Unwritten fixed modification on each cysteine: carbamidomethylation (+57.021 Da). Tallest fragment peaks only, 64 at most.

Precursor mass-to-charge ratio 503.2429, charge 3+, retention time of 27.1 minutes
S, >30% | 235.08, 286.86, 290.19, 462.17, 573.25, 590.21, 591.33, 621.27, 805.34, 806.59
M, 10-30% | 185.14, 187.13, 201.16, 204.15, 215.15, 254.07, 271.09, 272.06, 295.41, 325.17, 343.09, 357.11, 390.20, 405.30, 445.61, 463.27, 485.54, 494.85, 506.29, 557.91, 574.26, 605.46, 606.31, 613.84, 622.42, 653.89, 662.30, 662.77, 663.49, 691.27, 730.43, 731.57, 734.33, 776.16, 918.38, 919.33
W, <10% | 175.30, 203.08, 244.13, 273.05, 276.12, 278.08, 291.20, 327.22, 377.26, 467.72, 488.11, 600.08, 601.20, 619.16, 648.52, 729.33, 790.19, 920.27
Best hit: AIPHAAEDIQGDDR - 99%
Intensity explained: 30% | Backbone bonds with an ion: 7 of 13 | Protein match: Platelet-activating factor acetylhydrolase IB subunit alpha2 (Pafah1b2, Q61206) | Position in protein: 10-23 | Taxon: Mus musculus | Neutral mass: 1506.707 Da | Peptide ends: one end was not made by the enzyme | Stretches of unproven order: A1-I2, H4-D8, D13-R14
Peaks accounted for: 290.19 y2 | 203.08 y3^2+ | 462.17 y4 | 590.21 y5 | 613.84 y11^2+ | 662.30 y12^2+ | 185.14 b2 | 805.34 b8 | 918.38 b9 | 463.27 y4 iso1

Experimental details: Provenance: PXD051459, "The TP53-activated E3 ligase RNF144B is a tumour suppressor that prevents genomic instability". Sample origin: Mus musculus. Sample details: material: oncogene-expressing (E1A, HRas G12V) mouse embryonic fibroblasts; genotype: Rnf144b knockdown (shRNA); medium: DMEM with 10% FBS. The peptides result from digestion with trypsin. Fragment spectra were generated by HCD and measured on Orbitrap Eclipse. Fragment tolerance: 0.5 m/z.